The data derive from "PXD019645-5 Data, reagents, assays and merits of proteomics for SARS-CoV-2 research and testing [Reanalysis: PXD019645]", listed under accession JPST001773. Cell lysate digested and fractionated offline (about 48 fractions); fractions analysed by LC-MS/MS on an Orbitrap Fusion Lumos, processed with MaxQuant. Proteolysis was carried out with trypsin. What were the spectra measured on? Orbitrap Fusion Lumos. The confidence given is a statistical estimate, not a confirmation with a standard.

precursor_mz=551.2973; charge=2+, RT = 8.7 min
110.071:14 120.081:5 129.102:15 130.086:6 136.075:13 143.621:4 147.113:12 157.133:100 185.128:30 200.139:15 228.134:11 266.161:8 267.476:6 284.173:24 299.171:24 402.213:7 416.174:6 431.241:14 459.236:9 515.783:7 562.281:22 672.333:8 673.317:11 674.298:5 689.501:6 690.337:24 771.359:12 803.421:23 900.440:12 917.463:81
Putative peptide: AINLQMFHK
P(correct): 99%
Modifications: none; Chemical formula: C50H80N14O12S; Theoretical neutral mass: 1100.5801 Da; Precursor error: -0.0 ppm; Share of listed intensity explained: 90%; Neutral mass: 1100.580 Da; Residues the ladder does not order: none
Fragment matches:
imm H: 110.071
imm F: 120.081
y1-18: 129.102
y1-17: 130.086
y1: 147.113
a2: 157.133
b2: 185.128
int(IN-28): 200.139
int(IN): 228.134
y2-18: 266.161
y2: 284.173
b3: 299.171
y6^2: 402.213
int(MFH): 416.174
y3: 431.241
y7^2: 459.236
y8^2: 515.783
y4: 562.281
y5-17: 673.317
y5: 690.337
y6: 803.421
y7-17: 900.440
y7: 917.463